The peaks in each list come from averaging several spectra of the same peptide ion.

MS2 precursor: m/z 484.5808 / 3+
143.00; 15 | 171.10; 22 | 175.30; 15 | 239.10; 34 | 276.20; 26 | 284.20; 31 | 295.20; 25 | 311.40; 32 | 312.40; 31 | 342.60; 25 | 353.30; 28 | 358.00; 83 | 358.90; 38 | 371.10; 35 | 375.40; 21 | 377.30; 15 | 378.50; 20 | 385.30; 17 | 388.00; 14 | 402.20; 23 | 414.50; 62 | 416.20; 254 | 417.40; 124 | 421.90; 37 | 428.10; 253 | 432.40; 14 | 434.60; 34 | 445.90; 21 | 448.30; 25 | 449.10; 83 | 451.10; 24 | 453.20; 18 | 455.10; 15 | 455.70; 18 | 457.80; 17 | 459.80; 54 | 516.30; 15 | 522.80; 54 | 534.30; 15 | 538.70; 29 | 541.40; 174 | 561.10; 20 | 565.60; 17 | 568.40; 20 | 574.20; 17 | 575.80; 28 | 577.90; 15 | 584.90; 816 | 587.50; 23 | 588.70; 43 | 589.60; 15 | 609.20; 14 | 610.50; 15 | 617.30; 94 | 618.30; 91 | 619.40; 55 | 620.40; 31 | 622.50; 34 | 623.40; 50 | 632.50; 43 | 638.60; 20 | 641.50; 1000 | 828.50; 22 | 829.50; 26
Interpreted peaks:
mz,ion
171.10,b2
284.20,b3
342.60,y6^2
353.30,b4-H2O
371.10,b4
428.10,y11^3
541.40,y9^2
584.90,y10^2
641.50,y11^2
Shortlist:
  GLISYYAHESGVR: 0.99
Molecular formula: C65H98N18O20
Calculated monoisotopic mass: 1450.7205 Da
Bond coverage: 4 of 12
Source protein: Lon protease homolog, mitochondrial (pim1, Q09769)
Organism: Schizosaccharomyces pombe
Order not shown by the fragments: G1-L2, Y5-A7, H8-R13

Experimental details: Sample source (organism): Schizosaccharomyces pombe. Which fragmentation method? CID. The fragment scans are low resolution (about ±0.5 m/z).